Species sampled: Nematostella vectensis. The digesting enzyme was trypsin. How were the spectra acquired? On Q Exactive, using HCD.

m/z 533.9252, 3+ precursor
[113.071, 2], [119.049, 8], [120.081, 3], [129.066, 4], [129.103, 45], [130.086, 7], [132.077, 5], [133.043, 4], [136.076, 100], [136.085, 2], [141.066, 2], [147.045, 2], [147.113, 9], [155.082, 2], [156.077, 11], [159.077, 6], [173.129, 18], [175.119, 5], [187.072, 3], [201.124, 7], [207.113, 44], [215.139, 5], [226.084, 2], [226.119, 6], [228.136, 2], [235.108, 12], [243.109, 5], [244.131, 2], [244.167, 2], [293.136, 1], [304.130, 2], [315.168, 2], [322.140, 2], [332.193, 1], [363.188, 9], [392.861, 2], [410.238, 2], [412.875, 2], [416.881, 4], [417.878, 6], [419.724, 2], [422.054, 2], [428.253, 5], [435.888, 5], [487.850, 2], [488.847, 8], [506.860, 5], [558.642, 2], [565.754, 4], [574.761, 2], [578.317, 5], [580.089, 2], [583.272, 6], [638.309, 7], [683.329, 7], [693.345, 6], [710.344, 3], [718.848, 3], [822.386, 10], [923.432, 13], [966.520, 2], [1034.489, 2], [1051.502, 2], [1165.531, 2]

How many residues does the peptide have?
Residue count: 14.

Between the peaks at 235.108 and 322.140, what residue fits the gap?
Subtraction gives 87.032, which matches the residue mass of serine (S) (87.032).

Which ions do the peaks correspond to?
mz,ion
147.113,y1 +K
363.188,y3 +SE
578.317,y5 +SK
693.345,y6 +D
822.386,y7 +E
923.432,y8 +T
1051.502,y9 +Q
1165.531,y10 +N
583.272,y10 2+
683.329,y12 2+ +SL
718.848,y13 2+ +A
235.108,b2 +YA
322.140,b3 +S
129.103,y1-H2O
130.086,y1-NH3
574.761,y10-NH3 2+
304.130,b3-H2O
207.113,a2
141.066,int AS-H2O
159.077,int AS
173.129,int SL-CO
201.124,int SL
228.136,int LN
243.109,int NQ
315.168,int SLN
136.076,immonium Y

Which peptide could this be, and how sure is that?
YASLNQTEDSKSEK (firm)